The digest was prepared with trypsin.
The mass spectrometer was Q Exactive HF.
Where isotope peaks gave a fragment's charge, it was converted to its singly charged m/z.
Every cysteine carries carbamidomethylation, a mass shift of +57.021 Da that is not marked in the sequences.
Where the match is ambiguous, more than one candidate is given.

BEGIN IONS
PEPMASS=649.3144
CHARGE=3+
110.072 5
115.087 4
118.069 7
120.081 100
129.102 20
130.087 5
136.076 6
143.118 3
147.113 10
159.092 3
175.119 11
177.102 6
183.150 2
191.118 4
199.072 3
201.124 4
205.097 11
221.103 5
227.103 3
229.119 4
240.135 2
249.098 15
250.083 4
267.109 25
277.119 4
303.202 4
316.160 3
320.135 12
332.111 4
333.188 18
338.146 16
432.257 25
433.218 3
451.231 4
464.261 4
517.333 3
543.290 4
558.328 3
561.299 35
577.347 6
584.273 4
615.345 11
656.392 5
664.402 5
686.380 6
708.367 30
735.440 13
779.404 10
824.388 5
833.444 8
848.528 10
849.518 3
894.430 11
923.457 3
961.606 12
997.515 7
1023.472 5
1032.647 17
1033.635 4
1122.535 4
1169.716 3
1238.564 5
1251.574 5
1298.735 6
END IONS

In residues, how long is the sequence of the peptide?
Number of residues: 17.

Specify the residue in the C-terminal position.
It is arginine (R).

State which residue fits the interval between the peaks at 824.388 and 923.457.
A gap of 99.069 fits valine (V), residue mass 99.068.

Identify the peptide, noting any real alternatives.
FGFSQKEVEDAFEVSAR [very high]

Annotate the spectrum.
120.08 → immonium F
175.12 → y1
177.10 → a2
201.12 → EV-CO internal
205.10 → b2
229.12 → EV internal
277.12 → FE internal
316.16 → y3-NH3
333.19 → y3
432.26 → y4
543.29 → y5-H2O
561.30 → y5
584.27 → b10 2+
708.37 → y6
779.40 → y7
824.39 → b7
894.43 → y8
923.46 → b8
1023.47 → y9
1122.54 → y10
1238.56 → b11
1251.57 → y11

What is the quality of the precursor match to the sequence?
The computed m/z is 649.3145; the error is therefore -0.2 ppm.